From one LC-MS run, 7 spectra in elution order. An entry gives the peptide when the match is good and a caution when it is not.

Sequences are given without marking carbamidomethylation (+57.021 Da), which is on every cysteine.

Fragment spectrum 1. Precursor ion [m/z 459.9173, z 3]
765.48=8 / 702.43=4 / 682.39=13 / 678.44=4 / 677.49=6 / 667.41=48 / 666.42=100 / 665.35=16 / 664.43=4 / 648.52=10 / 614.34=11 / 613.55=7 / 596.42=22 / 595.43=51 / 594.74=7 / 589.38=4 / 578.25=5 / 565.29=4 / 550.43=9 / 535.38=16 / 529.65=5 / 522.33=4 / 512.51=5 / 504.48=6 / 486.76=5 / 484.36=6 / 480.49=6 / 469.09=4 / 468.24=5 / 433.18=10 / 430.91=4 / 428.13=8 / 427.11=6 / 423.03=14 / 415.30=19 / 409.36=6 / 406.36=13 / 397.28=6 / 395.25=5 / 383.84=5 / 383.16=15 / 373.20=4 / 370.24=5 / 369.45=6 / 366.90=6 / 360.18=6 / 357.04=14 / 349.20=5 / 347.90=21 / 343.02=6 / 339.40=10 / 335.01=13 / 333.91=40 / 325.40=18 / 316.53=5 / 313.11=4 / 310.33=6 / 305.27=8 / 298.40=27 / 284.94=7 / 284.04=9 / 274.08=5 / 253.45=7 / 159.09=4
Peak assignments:
| m/z | ion |
|---|---|
| 310.33 | y2 +YK |
| 409.36 | y3 +V |
| 595.43 | y5 +N(deam)A |
| 666.42 | y6 +A |
| 333.91 | y6(2+) |
| 765.48 | y7 +V |
| 504.48 | y9(2+) +NQ |
| 357.04 | b6(2+) |
| 347.90 | b6-H2O(2+) |
| 298.40 | y5(2+) or b5-H2O(2+) |
| 383.16 | y7(2+) or b7-H2O(2+) |
| 596.42 | y5 isotope |
| 667.41 | y6 isotope |
First choice: EKLNQVAN(deam)AVYK
How sure: 0.98

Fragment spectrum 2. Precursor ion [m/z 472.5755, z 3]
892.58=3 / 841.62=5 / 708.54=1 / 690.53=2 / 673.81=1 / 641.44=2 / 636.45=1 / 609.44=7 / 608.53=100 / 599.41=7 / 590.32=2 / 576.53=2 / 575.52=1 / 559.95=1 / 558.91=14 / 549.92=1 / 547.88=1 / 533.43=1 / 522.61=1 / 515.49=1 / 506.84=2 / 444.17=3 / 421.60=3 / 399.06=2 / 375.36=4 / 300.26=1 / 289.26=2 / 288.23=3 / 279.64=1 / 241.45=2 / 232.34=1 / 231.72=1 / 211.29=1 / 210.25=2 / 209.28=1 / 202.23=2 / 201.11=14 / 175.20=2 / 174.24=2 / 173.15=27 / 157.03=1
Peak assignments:
| m/z | ion |
|---|---|
| 375.36 | y3 +SLR |
| 690.53 | y6 +DLS |
| 892.58 | y8 +SN(deam) |
| 558.91 | y10(2+) +SH |
| 608.53 | y11(2+) +V |
| 201.11 | b2 +SL |
| 841.62 | b8 |
| 421.60 | b8(2+) |
| 599.41 | y11-H2O(2+) |
| 173.15 | a2 |
First choice: SLVSHSN(deam)DLSSLR
How sure: 0.95

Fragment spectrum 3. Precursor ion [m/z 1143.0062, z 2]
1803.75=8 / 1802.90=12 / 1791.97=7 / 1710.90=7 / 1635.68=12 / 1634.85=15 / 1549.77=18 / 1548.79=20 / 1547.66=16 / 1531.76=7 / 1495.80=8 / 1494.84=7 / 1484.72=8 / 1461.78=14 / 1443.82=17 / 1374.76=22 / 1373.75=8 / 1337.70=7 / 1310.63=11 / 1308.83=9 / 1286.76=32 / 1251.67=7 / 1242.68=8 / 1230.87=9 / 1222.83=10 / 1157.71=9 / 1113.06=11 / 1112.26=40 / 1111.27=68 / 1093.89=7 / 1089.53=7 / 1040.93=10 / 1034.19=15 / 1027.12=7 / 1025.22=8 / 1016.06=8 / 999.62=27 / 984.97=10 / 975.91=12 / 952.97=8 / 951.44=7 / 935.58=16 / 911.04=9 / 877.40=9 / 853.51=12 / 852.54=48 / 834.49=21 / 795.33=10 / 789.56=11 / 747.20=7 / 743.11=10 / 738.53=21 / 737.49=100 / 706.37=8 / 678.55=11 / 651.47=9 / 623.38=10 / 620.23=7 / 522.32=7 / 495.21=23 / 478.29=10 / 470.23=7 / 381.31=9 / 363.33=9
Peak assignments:
| m/z | ion |
|---|---|
| 381.31 | y3 +FSK |
| 737.49 | y6 +NKN |
| 852.54 | y7 +N(deam) |
| 1286.76 | y11 |
| 1373.75 | y12 +S |
| 1634.85 | y15 +SSS |
| 911.04 | y17(2+) +GE |
| 1034.19 | y19(2+) +VF |
| 522.32 | b5 |
| 651.47 | b6 +E |
| 738.53 | b7 +S |
| 1157.71 | b12 |
| 1548.79 | b15 +EM(ox)N(deam) |
| 952.97 | b18(2+) +NKN |
| 363.33 | y3-H2O |
| 478.29 | y4-NH3 |
| 834.49 | y7-H2O |
| 678.55 | y12-H2O(2+) |
| 1443.82 | y13-NH3 |
| 1802.90 | y17-H2O |
| 1025.22 | y19-H2O(2+) |
| 1531.76 | b15-NH3 |
| 623.38 | y5 or a6 |
| 999.62 | y8 or b10 |
| 853.51 | y7 isotope |
| 1549.77 | b15 isotope |
| 1635.68 | y15 isotope |
| 1803.75 | y17-H2O isotope |
First choice: FAVFGESSSSGTEM(ox)N(deam)NKNFSK
How sure: 0.90
Other candidates: FAVFGESSSSGTEM(ox)NN(deam)KNFSK 0.05
Localization is not certain.

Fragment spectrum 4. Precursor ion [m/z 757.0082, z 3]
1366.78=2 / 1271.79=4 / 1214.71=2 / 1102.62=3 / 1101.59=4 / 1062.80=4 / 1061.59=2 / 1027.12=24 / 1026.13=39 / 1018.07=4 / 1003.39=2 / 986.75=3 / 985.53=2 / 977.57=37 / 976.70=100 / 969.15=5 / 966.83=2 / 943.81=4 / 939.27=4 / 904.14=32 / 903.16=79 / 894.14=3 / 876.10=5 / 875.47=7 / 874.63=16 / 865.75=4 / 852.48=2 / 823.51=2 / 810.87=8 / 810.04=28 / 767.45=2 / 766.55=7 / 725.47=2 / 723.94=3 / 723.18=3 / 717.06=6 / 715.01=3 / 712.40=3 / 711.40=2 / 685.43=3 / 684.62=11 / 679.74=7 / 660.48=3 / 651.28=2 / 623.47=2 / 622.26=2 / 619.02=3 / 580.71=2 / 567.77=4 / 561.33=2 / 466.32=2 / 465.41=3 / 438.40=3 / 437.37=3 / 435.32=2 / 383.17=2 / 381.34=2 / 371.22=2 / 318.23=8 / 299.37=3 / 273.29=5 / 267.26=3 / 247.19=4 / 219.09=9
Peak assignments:
| m/z | ion |
|---|---|
| 381.34 | y3 +FSK |
| 852.48 | y7 |
| 810.04 | y15(2+) |
| 874.63 | y16(2+) +E |
| 903.16 | y17(2+) +G |
| 976.70 | y18(2+) +F |
| 1026.13 | y19(2+) +V |
| 684.62 | y19(3+) |
| 1061.59 | y20(2+) +A |
| 219.09 | b2 +FA |
| 318.23 | b3 +V |
| 465.41 | b4 +F |
| 651.28 | b6 +GE |
First choice: FAVFGESSSSGTEMNN(deam)KNFSK
How sure: 0.45
Other candidates: FAVFGESSSSGTEMN(deam)NKNFSK 0.30; FAVFGESSSSGTEMNNKN(deam)FSK 0.20
Localization is not certain.

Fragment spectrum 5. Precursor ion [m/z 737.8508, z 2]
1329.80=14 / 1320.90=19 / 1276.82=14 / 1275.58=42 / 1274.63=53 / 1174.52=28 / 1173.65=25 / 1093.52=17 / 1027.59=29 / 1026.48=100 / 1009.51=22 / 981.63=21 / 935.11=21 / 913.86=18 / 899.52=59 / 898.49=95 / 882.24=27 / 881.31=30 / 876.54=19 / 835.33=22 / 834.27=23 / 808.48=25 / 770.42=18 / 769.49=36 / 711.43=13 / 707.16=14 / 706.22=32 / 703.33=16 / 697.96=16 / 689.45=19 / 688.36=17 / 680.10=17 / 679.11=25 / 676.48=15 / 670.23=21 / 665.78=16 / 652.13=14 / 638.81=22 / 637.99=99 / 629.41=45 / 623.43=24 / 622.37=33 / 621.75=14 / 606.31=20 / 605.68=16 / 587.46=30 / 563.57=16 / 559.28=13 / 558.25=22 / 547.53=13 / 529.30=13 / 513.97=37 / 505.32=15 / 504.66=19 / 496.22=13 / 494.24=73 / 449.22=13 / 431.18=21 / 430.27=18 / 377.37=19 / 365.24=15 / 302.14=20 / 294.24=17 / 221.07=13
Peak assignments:
| m/z | ion |
|---|---|
| 294.24 | y2 +M(ox)K |
| 365.24 | y3 +A |
| 494.24 | y4 +E |
| 622.37 | y5 +Q |
| 769.49 | y6 +F |
| 898.49 | y7 +Q(deam) |
| 1026.48 | y8 +Q |
| 513.97 | y8(2+) |
| 1173.65 | y9 +F |
| 587.46 | y9(2+) |
| 1274.63 | y10 +T |
| 637.99 | y10(2+) |
| 302.14 | b3 +TVT |
| 449.22 | b4 +F |
| 981.63 | b8 |
| 1009.51 | y8-NH3 |
| 688.36 | b6-H2O |
| 689.45 | b6-NH3 |
| 1093.52 | b9-NH3 |
| 770.42 | y6 isotope |
| 899.52 | y7 isotope |
| 1027.59 | y8 isotope |
| 1275.58 | y10 isotope |
First choice: TVTFQQ(deam)FQEAM(ox)K
How sure: 0.95
Other candidates: TVTFQQFQ(deam)EAM(ox)K 0.05
Localization is not certain.

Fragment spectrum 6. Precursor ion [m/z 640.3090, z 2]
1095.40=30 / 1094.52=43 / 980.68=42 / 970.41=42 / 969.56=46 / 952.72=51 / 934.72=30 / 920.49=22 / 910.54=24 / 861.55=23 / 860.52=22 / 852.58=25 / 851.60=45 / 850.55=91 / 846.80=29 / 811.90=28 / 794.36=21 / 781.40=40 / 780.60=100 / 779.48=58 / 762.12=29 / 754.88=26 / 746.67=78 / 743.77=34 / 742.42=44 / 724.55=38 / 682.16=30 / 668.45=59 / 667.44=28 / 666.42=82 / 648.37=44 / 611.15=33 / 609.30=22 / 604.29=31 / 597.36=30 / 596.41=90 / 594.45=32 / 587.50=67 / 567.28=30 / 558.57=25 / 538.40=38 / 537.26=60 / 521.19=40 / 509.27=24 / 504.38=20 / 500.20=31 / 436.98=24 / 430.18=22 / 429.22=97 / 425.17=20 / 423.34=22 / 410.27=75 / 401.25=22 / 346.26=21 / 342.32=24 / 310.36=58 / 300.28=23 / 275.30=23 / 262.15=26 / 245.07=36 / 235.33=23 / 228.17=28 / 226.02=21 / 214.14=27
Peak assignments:
| m/z | ion |
|---|---|
| 310.36 | y2 +YK |
| 423.34 | y3 +I |
| 537.26 | y4 +N |
| 666.42 | y5 +E |
| 779.48 | y6 +L |
| 850.55 | y7 +A |
| 1094.52 | y9 +DE |
| 596.41 | y10(2+) +P |
| 300.28 | b3 +SPD |
| 429.22 | b4 +E |
| 500.20 | b5 +A |
| 742.42 | b7 +LE |
| 969.56 | b9 +NI |
| 401.25 | a4 |
| 430.18 | b4 isotope |
| 667.44 | y5 isotope |
| 851.60 | y7 isotope |
| 1095.40 | y9 isotope |
First choice: SPDEALENIYK via the M+1 peak
How sure: 0.45
Other candidates: SPDEALEN(deam)IYK 0.35
The 1 Da shift has two readings: isotope or deamidation.

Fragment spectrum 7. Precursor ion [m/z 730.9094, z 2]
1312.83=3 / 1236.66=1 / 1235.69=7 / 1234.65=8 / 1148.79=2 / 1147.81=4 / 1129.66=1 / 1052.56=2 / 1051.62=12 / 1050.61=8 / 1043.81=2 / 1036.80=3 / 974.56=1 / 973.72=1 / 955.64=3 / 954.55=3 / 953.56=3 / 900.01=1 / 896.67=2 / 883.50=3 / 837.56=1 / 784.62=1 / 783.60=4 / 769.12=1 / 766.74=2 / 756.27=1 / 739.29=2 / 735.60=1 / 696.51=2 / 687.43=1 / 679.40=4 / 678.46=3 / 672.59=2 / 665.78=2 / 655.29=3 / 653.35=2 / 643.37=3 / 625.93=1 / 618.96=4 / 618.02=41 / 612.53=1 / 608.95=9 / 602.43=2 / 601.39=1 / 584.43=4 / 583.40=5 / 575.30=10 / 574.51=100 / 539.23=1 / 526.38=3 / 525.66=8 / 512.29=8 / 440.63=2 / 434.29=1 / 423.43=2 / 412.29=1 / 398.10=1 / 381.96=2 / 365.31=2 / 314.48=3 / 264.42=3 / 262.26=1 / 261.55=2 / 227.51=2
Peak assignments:
| m/z | ion |
|---|---|
| 512.29 | y4 |
| 583.40 | y5 +A |
| 696.51 | y6 +I |
| 783.60 | y7 +S |
| 953.56 | y9 +GL |
| 1050.61 | y10 +P |
| 1147.81 | y11 +P |
| 574.51 | y11(2+) |
| 1234.65 | y12 +S |
| 618.02 | y12(2+) |
| 314.48 | b3 +LIS |
| 1036.80 | b11 |
| 679.40 | y6-NH3 |
| 608.95 | y12-H2O(2+) |
| 784.62 | y7 isotope |
| 1148.79 | y11 isotope |
| 1235.69 | y12 isotope |
First choice: LISPPGLSIASYSR
How sure: 0.99

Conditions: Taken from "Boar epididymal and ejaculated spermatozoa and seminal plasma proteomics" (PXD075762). The sample was prepared from Sus scrofa domesticus. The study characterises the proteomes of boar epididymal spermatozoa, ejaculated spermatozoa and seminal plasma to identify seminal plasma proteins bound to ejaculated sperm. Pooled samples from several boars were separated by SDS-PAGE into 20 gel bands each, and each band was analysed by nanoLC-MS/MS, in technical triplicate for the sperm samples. SDS protein extraction, SDS-PAGE (4-20%) cut into 20 bands, in-gel digestion, C18 zip-tip cleanup; nanoLC (PepMap C18 50 cm, 90 min gradient) on LTQ Orbitrap Velos, positive DDA top-20 CID. Sample conditions: strain: Pietrain; material: epididymal spermatozoa; health: mature fertile; fraction: gel band 16; extract: SDS extraction, SDS-PAGE in-gel tryptic digest. Cleavage enzyme: trypsin. Data were collected with CID fragmentation on LTQ Orbitrap Velos. MS2 resolution: low (0.5 m/z tolerance).